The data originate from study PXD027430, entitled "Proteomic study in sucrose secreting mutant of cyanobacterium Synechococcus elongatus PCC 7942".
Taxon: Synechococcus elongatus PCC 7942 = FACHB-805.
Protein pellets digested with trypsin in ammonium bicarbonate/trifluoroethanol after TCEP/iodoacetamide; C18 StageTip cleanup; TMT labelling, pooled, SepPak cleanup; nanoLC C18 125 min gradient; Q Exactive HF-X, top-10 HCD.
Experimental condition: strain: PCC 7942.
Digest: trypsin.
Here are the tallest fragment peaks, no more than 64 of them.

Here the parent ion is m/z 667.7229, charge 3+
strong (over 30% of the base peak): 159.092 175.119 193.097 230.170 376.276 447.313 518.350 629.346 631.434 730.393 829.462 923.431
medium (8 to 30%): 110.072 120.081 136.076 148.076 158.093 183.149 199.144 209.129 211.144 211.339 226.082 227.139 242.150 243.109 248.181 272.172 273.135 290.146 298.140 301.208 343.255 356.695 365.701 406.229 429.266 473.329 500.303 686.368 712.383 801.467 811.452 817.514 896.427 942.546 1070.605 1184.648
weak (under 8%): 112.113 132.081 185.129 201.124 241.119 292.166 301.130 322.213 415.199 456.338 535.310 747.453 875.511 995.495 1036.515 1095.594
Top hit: [TMT6plex]-AQAETVLQNWLAAK[TMT6plex] 99%
Mods: a TMT 6/10/11-plex tag on the N-terminus and a TMT 6/10/11-plex tag on K14
Molecular formula: C85[13C]8H151N21[15N]2O25
Theoretical neutral mass: 2000.1461 Da
Precursor error: +0.4 ppm
Share of listed intensity explained: 60%
Backbone bonds with an ion: 13 of 13
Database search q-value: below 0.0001
Observed mass: 2000.147 Da
Stretches of unproven order: none
Ions assigned:
159.09 W immonium
185.13 int(LA)
201.12 int(TV)
230.17 intact tag
242.15 int(LQ)
243.11 int(QN)
273.14 int(NW-CO)
301.13 int(NW)
301.21 b1
376.28 y1
429.27 b2
447.31 y2
500.30 b3
518.35 y3
629.35 b4
631.43 y4
712.38 b5-H2O
730.39 b5
801.47 a6
811.45 b6-H2O
817.51 y5
829.46 b6
942.55 b7
1070.61 b8
1184.65 b9